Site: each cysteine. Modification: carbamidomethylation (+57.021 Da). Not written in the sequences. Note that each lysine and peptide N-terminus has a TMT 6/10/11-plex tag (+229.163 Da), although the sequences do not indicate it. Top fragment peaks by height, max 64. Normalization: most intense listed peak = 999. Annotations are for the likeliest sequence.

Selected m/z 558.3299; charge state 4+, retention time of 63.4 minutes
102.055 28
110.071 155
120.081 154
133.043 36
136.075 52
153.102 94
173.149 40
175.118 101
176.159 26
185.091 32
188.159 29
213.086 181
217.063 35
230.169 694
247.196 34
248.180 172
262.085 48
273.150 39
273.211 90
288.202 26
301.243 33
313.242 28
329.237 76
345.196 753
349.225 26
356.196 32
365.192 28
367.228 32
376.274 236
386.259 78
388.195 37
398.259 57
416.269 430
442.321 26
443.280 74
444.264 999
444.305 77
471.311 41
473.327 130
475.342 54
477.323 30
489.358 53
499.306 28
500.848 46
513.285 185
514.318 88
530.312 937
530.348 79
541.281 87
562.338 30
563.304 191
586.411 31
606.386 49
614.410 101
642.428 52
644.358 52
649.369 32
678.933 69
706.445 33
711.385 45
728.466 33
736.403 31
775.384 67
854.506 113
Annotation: y1 +K = 376.274 | y2 +P = 473.327 | y3 +G = 530.348 | y4^2+ +K = 444.305 | y5^2+ +L = 500.848 | y7^2+ +LN = 614.410 | y8^2+ +E = 678.933 | y9^2+ +V = 728.466 | b1 +V = 329.237 | b2 +S = 416.269 | b3 +M[Oxidation] = 563.304 | b5 +PD = 775.384 | b2-H2O = 398.259 | b3-CH4SO = 499.306 | b5-CH4SO = 711.385 | a1 = 301.243 | immonium E = 102.055 | whole tag = 230.169
Possible peptides:
  VSM[Oxidation]PDVELNLKGPK [99%]
Modified residues: oxidation on M3 | Precursor mass error: -4.8 ppm | Explained intensity: 31% | Source protein: AHNAK nucleoprotein (Ahnak, E9Q616) | Neutral mass: 2229.290 Da | Residues whose order the peaks leave open: P4-D5, L8-N9

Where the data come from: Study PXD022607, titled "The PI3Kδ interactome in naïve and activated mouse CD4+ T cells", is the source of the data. Organism(s): Mus musculus. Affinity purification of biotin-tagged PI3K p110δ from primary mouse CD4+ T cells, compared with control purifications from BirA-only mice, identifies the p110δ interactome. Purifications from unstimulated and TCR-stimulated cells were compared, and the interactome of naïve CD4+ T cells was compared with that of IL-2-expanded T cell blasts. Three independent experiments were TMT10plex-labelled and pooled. The sample: material: CD4+ T cell blasts; extract: streptavidin affinity purification; mixed: p110δ-AviTag vs control pull-down, unstimulated vs TCR-stimulated. For digestion, trypsin was used. Precursors were fragmented using HCD; instrument: Q Exactive Plus.